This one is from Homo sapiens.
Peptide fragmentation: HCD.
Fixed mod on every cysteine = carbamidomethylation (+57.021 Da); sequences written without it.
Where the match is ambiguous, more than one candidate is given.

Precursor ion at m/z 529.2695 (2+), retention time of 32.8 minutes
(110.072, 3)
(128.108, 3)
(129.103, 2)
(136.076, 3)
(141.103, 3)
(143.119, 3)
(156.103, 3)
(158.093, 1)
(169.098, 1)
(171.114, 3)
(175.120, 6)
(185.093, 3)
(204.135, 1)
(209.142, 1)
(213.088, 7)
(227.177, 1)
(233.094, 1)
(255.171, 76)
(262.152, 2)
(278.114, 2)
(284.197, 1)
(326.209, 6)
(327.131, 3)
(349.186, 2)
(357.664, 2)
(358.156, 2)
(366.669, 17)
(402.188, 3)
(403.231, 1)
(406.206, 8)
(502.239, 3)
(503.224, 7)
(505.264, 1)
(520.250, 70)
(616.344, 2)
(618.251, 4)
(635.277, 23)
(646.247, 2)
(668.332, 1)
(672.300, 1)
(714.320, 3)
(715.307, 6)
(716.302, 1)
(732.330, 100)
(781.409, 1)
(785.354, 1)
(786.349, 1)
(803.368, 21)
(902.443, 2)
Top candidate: [+42.0106]-LVAPDNGSSR (prob. 99%)
Elemental formula: C43H72N14O17
Precursor mass error: +4.2 ppm
Matched intensity: 94%
Cleavages seen: 9 of 9
Protein: RELT-like protein 1 (RELL1, Q8IUW5)
Residues: 26-35
Residues the ladder does not order: none
Labelled peaks: 128.11 a1+; 141.10 int AP-CO; 143.12 int VA-CO; 156.10 b1+; 158.09 y1-NH3+; 169.10 int AP; 171.11 int VA; 175.12 y1+; 185.09 int PD-CO; 213.09 int PD; 227.18 a2+; 255.17 b2+; 262.15 y2+; 326.21 b3+; 327.13 int PDN; 349.19 y3+; 357.66 y7-H2O++; 358.16 y7-NH3++; 366.67 y7++; 402.19 y8++; 406.21 y4+; 502.24 y5-H2O+; 503.22 y5-NH3+; 520.25 y5+; 618.25 y6-NH3+; 635.28 y6+; 714.32 y7-H2O+; 715.31 y7-NH3+; 732.33 y7+; 785.35 y8-H2O+; 786.35 y8-NH3+; 803.37 y8+; 902.44 y9+